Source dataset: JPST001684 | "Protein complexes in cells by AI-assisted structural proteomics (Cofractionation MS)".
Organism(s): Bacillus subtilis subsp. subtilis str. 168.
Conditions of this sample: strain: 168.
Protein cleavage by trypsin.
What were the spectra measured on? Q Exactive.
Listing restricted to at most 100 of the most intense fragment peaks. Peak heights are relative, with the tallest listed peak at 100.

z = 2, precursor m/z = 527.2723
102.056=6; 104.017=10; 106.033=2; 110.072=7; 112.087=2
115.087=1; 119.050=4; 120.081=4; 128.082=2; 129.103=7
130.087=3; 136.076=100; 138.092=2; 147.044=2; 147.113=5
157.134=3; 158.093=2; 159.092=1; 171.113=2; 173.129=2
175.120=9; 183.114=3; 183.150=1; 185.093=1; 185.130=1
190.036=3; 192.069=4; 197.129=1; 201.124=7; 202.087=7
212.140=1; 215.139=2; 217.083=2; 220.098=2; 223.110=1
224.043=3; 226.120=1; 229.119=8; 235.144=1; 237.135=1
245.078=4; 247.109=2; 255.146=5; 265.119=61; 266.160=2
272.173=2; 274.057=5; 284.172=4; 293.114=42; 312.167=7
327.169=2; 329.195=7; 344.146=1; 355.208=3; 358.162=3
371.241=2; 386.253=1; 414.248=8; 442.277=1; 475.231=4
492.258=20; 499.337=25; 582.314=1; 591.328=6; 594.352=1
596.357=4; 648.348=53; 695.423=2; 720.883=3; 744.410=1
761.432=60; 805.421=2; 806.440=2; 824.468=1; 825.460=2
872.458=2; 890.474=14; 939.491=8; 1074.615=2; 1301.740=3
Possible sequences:
* YEIGVYGPR, confident, 99%
Modifications: none
Molecular formula: C49H72N12O14
Calculated mass: 1052.5291 Da
Taxon: Bacillus subtilis
Stretches of unproven order: none
What each peak is:
- 175.120: y1
- 272.173: y2
- 329.195: y3
- 492.258: y4
- 591.328: y5
- 648.348: y6
- 761.432: y7
- 890.474: y8
- 293.114: b2
- 158.093: y1-NH3
- 255.146: y2-NH3
- 312.167: y3-NH3
- 475.231: y4-NH3
- 744.410: y7-NH3
- 872.458: y8-H2O
- 265.119: a2
- 171.113: int(IG)
- 102.056: imm(E)
- 112.087: imm(R-NH3)
- 136.076: imm(Y)